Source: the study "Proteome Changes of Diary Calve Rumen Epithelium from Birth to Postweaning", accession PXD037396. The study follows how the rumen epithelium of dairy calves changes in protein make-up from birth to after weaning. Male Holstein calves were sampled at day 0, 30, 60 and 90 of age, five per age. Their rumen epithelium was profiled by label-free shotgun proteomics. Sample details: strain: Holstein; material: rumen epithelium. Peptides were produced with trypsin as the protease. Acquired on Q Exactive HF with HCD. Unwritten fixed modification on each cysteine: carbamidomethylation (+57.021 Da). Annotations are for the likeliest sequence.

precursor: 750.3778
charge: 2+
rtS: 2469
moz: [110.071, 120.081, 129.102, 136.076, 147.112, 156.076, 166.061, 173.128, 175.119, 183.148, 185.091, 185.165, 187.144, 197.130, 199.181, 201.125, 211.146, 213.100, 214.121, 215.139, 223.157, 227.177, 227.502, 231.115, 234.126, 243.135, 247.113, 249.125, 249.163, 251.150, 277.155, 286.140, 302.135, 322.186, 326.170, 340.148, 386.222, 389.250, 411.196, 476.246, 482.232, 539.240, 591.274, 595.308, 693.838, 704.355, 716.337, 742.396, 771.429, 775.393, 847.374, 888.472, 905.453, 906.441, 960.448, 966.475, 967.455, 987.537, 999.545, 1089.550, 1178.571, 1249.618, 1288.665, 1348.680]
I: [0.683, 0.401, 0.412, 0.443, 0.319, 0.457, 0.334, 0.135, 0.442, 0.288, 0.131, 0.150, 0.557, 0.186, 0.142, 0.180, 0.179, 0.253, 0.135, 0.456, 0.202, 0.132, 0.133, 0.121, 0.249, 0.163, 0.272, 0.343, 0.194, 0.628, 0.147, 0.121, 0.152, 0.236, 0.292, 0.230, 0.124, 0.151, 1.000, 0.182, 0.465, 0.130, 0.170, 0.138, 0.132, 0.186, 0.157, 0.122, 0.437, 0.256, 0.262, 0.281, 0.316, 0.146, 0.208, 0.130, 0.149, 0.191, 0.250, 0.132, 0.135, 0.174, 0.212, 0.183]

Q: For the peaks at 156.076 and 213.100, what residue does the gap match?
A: Observed difference: 57.024. Matching residue: glycine (G). Residue mass: 57.021.

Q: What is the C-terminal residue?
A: Histidine (H).

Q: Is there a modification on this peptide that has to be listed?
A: No.

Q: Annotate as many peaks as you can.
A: 156.08 -> y1 +H, 213.10 -> y2 +G, 411.20 -> y4 +PT, 482.23 -> y5 +A, 742.40 -> y7 +FI, 905.45 -> y8 +Y, 1178.57 -> y10 +CL, 1249.62 -> y11 +A, 693.84 -> y12++ +H, 251.15 -> b2 +IH, 322.19 -> b3 +A, 595.31 -> b5 +CL, 1089.55 -> b9, 223.16 -> a2, 110.07 -> immonium H, 120.08 -> immonium F, 136.08 -> immonium Y

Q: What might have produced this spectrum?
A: IHACLYFIAPTGH
Reliability: 99%